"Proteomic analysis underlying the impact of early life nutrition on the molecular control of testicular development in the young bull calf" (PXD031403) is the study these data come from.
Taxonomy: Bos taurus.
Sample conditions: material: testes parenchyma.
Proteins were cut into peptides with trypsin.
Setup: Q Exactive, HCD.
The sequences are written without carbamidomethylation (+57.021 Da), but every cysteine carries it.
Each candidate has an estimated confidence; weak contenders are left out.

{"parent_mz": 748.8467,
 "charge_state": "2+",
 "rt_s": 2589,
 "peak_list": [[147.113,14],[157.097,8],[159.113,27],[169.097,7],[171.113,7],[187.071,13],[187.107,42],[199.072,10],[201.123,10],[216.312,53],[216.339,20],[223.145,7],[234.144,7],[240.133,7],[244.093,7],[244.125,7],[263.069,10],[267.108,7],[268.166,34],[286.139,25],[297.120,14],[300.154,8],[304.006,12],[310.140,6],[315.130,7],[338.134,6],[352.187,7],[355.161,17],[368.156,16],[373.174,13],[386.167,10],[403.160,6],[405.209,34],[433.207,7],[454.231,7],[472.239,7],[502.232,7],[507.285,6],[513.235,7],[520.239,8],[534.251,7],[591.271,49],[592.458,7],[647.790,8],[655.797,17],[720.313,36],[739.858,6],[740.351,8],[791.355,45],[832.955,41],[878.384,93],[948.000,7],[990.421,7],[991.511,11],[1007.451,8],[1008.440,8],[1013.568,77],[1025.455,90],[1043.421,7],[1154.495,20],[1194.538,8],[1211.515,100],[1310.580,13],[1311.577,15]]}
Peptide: VSVGEFSAEGEGNSK
Confidence: very strong, 99%
PTMs: none
Precursor error: -0.1 ppm
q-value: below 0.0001
Organism: Bos taurus
Order not shown by the fragments: V1-S2, G12-N13
Marked peaks:
* 147.113 = y1
* 157.097 = VG internal
* 159.113 = a2
* 169.097 = b2-H2O
* 187.071 = GE internal
* 187.107 = b2
* 234.144 = y2
* 244.093 = GEG internal
* 268.166 = b3-H2O
* 286.139 = VGE internal
* 373.174 = SVGE internal
* 405.209 = y4
* 433.207 = VGEF internal
* 454.231 = b5-H2O
* 472.239 = b5
* 513.235 = y10 2+
* 534.251 = y5
* 591.271 = y6
* 655.797 = y13 2+
* 720.313 = y7
* 791.355 = y8
* 878.384 = y9
* 1007.451 = y10-H2O
* 1025.455 = y10
* 1154.495 = y11
* 1211.515 = y12
* 1310.580 = y13
* 1311.577 = y13 isotope